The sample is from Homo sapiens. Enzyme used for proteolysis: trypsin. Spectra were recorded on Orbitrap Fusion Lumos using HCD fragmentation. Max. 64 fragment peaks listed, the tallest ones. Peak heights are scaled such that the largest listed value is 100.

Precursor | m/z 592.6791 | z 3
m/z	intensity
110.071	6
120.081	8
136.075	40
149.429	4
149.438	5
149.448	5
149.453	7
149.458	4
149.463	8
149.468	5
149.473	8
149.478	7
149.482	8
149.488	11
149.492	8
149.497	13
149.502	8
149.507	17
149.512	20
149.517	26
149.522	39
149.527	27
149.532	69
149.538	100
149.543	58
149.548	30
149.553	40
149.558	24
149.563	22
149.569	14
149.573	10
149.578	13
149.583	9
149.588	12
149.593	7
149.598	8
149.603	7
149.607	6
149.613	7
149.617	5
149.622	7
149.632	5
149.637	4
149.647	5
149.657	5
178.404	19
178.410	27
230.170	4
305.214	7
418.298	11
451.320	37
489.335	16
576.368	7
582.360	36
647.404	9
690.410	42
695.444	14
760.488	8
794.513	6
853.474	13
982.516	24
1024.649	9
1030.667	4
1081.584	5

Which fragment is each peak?
451.320 y1 +K[TMTpro], 582.360 y2 +M, 695.444 y3 +I, 794.513 y4 +V, 418.298 b1 +[TMTpro]-L, 489.335 b2 +A, 576.368 b3 +S, 690.410 b4 +N, 853.474 b5 +Y, 982.516 b6 +E, 1081.584 b7 +V, 136.075 Imm-Y, 305.214 tag ion

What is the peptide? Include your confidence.
[TMTpro]-LASNYEVIMK[TMTpro] (confidence 0.99)

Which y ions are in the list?
y1, y2, y3 and y4.

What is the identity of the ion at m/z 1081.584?
m/z 1081.584 is identified as b7, representing the first 7 residues (LASNYEV), charge 1+.